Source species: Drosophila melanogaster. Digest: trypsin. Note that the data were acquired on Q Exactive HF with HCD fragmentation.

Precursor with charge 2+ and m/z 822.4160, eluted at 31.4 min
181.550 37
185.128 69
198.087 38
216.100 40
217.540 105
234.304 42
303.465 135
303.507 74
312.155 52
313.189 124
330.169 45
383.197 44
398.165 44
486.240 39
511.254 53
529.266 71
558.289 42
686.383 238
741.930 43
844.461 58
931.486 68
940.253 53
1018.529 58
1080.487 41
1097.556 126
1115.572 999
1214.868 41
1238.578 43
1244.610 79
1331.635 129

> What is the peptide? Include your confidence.
IAQSEPSSGTPNLNTK (99%)

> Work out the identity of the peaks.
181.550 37 ?
185.128 69 b2
198.087 38 internal-QS-H2O
216.100 40 internal-QS
217.540 105 ?
234.304 42 ?
303.465 135 ?
303.507 74 ?
312.155 52 ?
313.189 124 b3
330.169 45 ?
383.197 44 b4-NH3
398.165 44 ?
486.240 39 ?
511.254 53 b5-H2O
529.266 71 b5
558.289 42 y11++
686.383 238 y6
741.930 43 ?
844.461 58 y8
931.486 68 y9
940.253 53 ?
1018.529 58 y10
1080.487 41 ?
1097.556 126 y11-H2O
1115.572 999 y11
1214.868 41 ?
1238.578 43 ?
1244.610 79 y12
1331.635 129 y13

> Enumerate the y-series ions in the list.
y6, y8, y9, y10, y11, y12 and y13.

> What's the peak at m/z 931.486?
At m/z 931.486: y9, corresponding to the last 9 residues (SGTPNLNTK), charge 1+.

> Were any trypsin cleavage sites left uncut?
None were missed.

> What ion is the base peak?
m/z 1115.572 corresponds to y11, i.e. the last 11 residues (PSSGTPNLNTK), charge 1+.